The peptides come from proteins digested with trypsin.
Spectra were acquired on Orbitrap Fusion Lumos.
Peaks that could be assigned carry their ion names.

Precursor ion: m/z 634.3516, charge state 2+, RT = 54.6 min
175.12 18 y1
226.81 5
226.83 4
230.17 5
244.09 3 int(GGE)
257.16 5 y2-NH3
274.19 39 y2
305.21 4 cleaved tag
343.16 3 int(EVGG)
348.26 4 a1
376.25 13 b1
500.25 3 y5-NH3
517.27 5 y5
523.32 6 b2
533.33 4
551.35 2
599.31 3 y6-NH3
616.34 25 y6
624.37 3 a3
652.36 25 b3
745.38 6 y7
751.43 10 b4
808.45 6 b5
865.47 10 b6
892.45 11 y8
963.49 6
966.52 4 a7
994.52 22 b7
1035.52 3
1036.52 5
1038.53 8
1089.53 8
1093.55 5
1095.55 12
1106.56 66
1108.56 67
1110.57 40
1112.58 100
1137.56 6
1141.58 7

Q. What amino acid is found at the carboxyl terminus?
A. It is arginine (R).

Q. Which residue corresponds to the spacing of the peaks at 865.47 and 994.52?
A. A gap of 129.05 fits glutamate (E), residue mass 129.04.

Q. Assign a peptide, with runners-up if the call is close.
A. {"(+304.21)-AFEVGGEVR": 0.99}